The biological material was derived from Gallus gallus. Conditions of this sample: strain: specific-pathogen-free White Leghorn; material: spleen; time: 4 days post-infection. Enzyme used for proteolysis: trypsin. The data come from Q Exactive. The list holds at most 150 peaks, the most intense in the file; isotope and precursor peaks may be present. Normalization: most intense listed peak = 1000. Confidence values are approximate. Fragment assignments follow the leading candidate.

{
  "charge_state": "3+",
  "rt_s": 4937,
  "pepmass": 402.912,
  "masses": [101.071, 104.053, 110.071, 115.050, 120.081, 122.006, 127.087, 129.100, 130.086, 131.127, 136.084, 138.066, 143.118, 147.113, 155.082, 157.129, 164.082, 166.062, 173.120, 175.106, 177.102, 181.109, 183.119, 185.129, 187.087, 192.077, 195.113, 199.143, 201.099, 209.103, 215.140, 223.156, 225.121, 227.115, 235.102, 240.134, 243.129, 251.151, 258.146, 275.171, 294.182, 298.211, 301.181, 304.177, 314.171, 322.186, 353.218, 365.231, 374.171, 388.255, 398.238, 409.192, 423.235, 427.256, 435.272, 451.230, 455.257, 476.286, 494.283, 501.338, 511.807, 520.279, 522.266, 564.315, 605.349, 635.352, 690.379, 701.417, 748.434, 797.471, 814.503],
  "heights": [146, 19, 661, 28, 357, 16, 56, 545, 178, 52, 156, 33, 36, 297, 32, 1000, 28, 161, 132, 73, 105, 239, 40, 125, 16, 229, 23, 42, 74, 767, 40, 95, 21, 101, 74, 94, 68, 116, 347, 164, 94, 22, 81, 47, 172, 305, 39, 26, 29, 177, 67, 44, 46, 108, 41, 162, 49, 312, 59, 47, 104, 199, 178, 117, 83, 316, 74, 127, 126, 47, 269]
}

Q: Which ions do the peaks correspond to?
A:
mz,ion
147.113,y1
275.171,y2
388.255,y3
501.338,y4
701.417,y6
814.503,y7
476.286,y8 2+
511.807,y9 2+
185.129,b2
635.352,b6
130.086,y1-NH3
258.146,y2-NH3
797.471,y7-NH3
298.211,internal ALL
314.171,internal LEA
322.186,internal IAH
427.256,internal LEAL
435.272,internal IAHL
451.230,internal AHLE
101.071,Q immonium
110.071,H immonium

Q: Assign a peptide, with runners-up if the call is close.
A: AIAHLEALLQK
Match probability: 99%